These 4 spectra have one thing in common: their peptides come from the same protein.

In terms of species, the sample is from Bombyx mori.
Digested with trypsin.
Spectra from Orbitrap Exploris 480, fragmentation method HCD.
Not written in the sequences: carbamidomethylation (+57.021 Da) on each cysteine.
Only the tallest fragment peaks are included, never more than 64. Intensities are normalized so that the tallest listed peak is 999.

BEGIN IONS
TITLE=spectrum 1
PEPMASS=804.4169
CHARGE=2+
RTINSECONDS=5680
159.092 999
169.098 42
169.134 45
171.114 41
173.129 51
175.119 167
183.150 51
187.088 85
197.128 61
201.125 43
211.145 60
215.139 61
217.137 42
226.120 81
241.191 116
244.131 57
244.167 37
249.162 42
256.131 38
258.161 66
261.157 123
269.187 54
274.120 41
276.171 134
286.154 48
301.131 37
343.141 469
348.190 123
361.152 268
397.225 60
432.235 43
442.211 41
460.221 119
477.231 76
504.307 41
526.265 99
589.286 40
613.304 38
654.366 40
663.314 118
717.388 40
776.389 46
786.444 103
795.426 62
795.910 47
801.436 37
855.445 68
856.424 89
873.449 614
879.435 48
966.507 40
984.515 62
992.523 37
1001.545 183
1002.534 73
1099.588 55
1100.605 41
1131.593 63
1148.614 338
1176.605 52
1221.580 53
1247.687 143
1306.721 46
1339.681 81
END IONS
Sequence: SSWVFKPLWESNK
P(correct): 99%
Fragment assignments:
159.092,W immonium
183.150,int(PL-CO)
211.145,int(PL)
244.131,y2-NH3
258.161,int(WV-CO)
261.157,y2
274.120,int(SW)
276.171,int(FK)
286.154,int(WV)
343.141,b3-H2O
348.190,y3
361.152,b3
397.225,int(PLW)
442.211,b4-H2O
460.221,b4
477.231,y4
526.265,int(PLWE)
589.286,b5-H2O
613.304,int(PLWES)
663.314,y5
717.388,y11++
776.389,y6
795.910,prec-NH3++
855.445,y7-H2O
856.424,y7-NH3
873.449,y7
984.515,y8-NH3
1001.545,y8
1131.593,b9
1148.614,y9
1247.687,y10

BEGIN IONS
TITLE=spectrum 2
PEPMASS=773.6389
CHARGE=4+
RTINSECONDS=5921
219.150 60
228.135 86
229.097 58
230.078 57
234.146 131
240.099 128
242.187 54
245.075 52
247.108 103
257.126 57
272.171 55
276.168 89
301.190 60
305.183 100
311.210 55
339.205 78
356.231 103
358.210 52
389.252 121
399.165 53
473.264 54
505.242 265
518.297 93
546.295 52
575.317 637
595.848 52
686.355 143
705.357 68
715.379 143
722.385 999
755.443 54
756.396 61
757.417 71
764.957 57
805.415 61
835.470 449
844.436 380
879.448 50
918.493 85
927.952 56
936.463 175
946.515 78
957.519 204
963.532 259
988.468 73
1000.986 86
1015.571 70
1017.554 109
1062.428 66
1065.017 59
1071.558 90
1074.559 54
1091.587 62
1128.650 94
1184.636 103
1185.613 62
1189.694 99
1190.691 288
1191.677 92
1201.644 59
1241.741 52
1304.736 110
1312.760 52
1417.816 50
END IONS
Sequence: KFNDPIEINLKENSNDEQQLFGELTR
P(correct): 99%
Fragment assignments:
228.135,int(IN)
230.078,int(ND)
242.187,int(LK)
257.126,int(QQ)
276.168,b2
356.231,int(NLK)
389.252,y3
473.264,y8-H2O++
505.242,b4
518.297,y4
546.295,y9++
575.317,y5
705.357,y6-NH3
715.379,b6
722.385,y6
835.470,y7
927.952,b16-NH3++
936.463,b16++
963.532,y8
1000.986,b17++
1065.017,b18++
1071.558,b9
1074.559,y9-NH3
1091.587,y9
1184.636,b10

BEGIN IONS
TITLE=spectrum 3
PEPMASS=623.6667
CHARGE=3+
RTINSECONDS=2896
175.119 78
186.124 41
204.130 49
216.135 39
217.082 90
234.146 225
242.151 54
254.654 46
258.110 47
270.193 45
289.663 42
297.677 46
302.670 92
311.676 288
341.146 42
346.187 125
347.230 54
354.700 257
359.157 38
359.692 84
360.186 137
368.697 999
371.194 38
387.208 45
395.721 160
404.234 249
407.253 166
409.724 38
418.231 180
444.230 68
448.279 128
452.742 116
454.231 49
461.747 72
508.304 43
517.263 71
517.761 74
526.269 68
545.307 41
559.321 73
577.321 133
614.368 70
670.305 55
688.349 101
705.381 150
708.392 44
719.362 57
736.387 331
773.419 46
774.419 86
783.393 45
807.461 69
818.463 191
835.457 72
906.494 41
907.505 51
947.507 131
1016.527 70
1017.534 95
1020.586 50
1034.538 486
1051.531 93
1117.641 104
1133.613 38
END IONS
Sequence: RLHTNNVSELQETISK
P(correct): 99%
Fragment assignments:
204.130,b3++
216.135,y2-H2O
217.082,int(SE)
234.146,y2
242.151,int(LQ)
254.654,b4++
258.110,int(QE)
270.193,b2
302.670,b5-H2O++
311.676,b5++
341.146,int(QET-H2O)
347.230,y3
359.157,int(QET)
359.692,b6-H2O++
360.186,b6-NH3++
368.697,b6++
371.194,int(ELQ)
407.253,b3
418.231,b7++
448.279,y4
452.742,b8-H2O++
461.747,b8++
508.304,b4
517.263,b9-H2O++
517.761,b9-NH3++
526.269,b9++
577.321,y5
688.349,y6-NH3
705.381,y6
708.392,a6
719.362,b6-NH3
736.387,b6
807.461,a7
818.463,y7
835.457,b7
947.507,y8
1016.527,y9-H2O
1034.538,y9
1051.531,b9
1133.613,y10

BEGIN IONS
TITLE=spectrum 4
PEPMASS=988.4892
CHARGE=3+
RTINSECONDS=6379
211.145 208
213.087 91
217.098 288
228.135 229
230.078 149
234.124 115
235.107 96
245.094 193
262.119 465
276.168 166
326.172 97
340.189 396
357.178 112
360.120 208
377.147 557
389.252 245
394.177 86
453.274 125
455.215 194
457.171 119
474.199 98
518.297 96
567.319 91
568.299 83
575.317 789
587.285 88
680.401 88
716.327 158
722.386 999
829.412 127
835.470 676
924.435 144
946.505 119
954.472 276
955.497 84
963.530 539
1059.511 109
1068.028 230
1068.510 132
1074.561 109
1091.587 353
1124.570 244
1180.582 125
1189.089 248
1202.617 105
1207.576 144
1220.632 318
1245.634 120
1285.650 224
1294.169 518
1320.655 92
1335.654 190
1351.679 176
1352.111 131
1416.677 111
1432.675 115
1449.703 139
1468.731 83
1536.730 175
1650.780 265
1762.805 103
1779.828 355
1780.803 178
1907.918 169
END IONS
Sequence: FNDPIEINLKENSNDEQQLFGELTR
P(correct): 99%
Fragment assignments:
211.145,int(PI)
213.087,int(DP)
228.135,int(IN)
230.078,int(ND)
234.124,a2
245.094,b2-NH3
262.119,b2
276.168,y2
326.172,int(DPI)
340.189,int(PIE)
357.178,int(EIN)
360.120,b3-NH3
377.147,b3
389.252,y3
453.274,int(PIEI)
455.215,int(DPIE)
457.171,b4-NH3
474.199,b4
518.297,y4
567.319,int(PIEIN)
575.317,y5
587.285,b5
680.401,int(PIEINL)
716.327,b6
722.386,y6
829.412,b7
835.470,y7
946.505,y8-NH3
963.530,y8
1059.511,y18-NH3++
1068.028,y18++
1074.561,y9-NH3
1091.587,y9
1124.570,y19++
1180.582,y20-NH3++
1189.089,y20++
1202.617,y10-H2O
1220.632,y10
1245.634,y21++
1285.650,y22-NH3++
1294.169,y22++
1335.654,y11
1351.679,y23++
1432.675,y12-NH3
1449.703,y12
1536.730,y13
1650.780,y14
1762.805,y15-NH3
1779.828,y15
1907.918,y16

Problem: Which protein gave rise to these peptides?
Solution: 30K protein 24 (101735775, H9B457).

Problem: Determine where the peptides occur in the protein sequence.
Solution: RLHTNNVSELQETISK (42-57), SSWVFKPLWESNK (131-143), KFNDPIEINLKENSNDEQQLFGELTR (204-229), FNDPIEINLKENSNDEQQLFGELTR (205-229).

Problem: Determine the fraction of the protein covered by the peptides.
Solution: 55 of 244 residues; coverage 23%.